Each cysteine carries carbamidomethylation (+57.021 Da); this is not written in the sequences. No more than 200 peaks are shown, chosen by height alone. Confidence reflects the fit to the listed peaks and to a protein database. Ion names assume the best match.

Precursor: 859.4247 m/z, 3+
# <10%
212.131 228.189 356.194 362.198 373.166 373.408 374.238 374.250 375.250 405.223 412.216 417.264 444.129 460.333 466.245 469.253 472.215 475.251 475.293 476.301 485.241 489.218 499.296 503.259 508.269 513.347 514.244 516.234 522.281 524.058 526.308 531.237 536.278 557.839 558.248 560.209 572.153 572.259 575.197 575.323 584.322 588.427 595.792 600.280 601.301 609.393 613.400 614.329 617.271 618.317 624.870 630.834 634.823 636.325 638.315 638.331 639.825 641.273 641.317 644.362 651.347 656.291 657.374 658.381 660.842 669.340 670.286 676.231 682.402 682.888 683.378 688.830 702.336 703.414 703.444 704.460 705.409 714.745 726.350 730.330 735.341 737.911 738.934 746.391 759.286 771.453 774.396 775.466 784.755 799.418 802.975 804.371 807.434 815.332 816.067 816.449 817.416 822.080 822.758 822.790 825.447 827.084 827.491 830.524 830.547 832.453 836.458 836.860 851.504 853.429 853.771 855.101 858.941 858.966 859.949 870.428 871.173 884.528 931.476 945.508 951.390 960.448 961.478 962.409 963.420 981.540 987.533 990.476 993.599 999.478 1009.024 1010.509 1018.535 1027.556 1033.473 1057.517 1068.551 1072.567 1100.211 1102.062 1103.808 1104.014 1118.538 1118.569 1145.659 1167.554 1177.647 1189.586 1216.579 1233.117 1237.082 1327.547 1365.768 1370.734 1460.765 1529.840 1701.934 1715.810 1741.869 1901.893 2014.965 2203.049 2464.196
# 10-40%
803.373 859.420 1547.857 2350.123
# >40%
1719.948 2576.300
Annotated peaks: 503.259 is y4, 803.373 is y7 +GEN, 931.476 is y8 +K, 466.245 is y8++, 638.315 is y11++ +SAW, 1741.869 is y15, 1901.893 is y16 +C, 2014.965 is y17 +I, 2350.123 is y20 +FTS, 374.238 is b3 +ILF, 475.293 is b4 +T, 651.347 is b11++, 2203.049 is b19, 1102.062 is b19++, 485.241 is y4-H2O, 600.280 is y5-NH3, 999.478 is y17-NH3++, 853.429 is precursor-H2O+++, 853.771 is precursor-NH3+++, 2576.300 is precursor, 804.371 is y7 13C
Likeliest peptide: ILFTSICHTDLSAWKGENEAQR
Est. probability: 0.90
Modifications: only the fixed ones
Theoretical neutral mass: 2575.2489 Da
Mass error: +1.3 ppm
Intensity explained: 36%
Bonds covered: 11 of 21
Measured neutral mass: 2575.252 Da
Order not fixed by the main ion series: H8-L11, S12-W14, G16-N18, A20-R22

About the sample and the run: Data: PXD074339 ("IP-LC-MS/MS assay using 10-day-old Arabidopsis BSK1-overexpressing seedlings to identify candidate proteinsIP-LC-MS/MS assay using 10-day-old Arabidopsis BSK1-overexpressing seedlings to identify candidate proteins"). Species of origin: Arabidopsis thaliana. Sample details: material: seedlings; time: 10 days; extract: anti-GFP immunoprecipitation. Digestion enzyme: trypsin. For these measurements the instrument was timsTOF Pro and fragmentation was done by CID.